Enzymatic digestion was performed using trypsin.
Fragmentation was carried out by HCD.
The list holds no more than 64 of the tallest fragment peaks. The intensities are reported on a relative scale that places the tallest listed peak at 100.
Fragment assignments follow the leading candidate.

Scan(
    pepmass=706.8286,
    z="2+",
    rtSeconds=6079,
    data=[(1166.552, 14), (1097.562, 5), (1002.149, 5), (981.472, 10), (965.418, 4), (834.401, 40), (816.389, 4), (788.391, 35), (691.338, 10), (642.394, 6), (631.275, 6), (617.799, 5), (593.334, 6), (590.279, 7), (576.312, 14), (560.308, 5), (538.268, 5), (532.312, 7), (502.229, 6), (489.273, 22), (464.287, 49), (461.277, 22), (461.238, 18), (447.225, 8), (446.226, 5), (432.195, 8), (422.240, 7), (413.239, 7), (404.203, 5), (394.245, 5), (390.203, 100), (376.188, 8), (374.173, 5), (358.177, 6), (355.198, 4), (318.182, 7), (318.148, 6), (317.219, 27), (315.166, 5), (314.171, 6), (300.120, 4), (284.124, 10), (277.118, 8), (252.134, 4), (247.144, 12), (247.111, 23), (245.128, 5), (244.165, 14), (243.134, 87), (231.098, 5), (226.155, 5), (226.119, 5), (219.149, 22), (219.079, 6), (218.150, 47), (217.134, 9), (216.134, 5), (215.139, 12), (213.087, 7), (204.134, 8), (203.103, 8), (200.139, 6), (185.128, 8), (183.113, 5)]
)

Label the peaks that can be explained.
204.13 y2 +GK, 461.24 y5 +GAE, 590.28 y6 +E, 834.40 y8 +PF, 981.47 y9 +F, 1166.55 y11 +AN, 247.11 b2 +VM[+15.9949], 318.15 b3 +A, 432.20 b4 +N, 315.17 y3-H2O, 816.39 y8-H2O, 183.11 b2-CH4SO

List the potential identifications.
VM[+15.9949]ANFPFEGAEGK (prob. 99%)

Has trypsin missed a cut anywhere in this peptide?
None.